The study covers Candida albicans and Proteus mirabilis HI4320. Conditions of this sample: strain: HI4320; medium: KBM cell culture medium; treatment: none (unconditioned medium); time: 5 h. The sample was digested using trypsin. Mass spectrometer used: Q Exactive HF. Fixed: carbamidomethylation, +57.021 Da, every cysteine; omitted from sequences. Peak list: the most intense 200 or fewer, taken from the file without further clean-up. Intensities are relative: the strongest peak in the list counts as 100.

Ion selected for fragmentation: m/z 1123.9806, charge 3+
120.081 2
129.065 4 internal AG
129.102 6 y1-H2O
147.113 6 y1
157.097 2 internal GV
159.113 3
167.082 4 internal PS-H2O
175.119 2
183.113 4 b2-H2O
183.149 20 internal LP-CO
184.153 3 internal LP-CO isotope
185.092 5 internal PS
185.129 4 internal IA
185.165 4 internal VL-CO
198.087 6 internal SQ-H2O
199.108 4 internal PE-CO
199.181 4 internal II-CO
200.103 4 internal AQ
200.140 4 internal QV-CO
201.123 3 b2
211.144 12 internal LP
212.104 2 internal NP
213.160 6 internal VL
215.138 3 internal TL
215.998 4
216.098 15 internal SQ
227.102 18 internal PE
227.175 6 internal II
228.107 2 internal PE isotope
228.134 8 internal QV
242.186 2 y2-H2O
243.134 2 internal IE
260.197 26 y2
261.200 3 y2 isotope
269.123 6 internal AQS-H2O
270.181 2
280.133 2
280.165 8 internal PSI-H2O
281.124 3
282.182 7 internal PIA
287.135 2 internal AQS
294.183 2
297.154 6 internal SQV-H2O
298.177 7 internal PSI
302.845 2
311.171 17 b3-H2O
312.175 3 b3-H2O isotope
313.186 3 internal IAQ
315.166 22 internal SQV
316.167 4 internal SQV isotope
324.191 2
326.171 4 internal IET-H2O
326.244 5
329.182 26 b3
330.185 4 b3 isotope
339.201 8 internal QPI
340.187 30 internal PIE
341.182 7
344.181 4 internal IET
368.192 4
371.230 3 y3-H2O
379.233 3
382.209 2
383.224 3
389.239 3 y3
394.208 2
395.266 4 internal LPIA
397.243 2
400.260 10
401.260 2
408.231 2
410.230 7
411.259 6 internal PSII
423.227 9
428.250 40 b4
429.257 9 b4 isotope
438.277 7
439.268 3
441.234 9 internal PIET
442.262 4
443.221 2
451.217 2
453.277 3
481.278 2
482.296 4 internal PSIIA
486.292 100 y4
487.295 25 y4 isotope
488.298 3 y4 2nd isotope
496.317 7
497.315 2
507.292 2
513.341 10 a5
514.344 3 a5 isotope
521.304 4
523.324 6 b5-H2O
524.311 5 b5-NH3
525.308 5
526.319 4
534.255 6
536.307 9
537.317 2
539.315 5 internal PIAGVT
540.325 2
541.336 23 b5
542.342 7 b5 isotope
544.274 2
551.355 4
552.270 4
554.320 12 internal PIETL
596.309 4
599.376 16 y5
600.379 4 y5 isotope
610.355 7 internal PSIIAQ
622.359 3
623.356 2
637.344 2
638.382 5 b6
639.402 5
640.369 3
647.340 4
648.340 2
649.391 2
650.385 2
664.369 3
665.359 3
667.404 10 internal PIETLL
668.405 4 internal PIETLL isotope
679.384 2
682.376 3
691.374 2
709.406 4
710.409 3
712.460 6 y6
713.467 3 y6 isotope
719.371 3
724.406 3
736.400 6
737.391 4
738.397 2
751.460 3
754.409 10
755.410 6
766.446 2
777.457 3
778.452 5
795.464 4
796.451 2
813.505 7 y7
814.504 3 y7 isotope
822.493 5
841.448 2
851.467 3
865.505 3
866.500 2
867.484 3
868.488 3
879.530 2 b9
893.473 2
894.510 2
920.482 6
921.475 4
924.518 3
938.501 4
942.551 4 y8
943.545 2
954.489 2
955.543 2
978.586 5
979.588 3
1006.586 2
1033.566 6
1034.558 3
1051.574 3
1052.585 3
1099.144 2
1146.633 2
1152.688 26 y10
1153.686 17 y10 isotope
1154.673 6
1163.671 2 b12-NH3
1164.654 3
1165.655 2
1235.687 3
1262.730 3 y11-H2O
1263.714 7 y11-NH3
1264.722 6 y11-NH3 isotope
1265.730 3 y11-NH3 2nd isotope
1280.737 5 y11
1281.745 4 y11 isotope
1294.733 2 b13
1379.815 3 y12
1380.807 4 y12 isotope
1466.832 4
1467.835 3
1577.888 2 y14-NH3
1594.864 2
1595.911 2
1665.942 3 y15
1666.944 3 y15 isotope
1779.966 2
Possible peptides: {"LSQVLPIAGVTTNPSIIAQSVQPIETLLPELK": 0.99}
Calculated mass: 3368.9171 Da | Cleavages seen: 19 of 31 | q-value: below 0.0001 | Protein: Fructose-6-phosphate aldolase (fsaA, B4EY29) | Observed mass: 3368.920 Da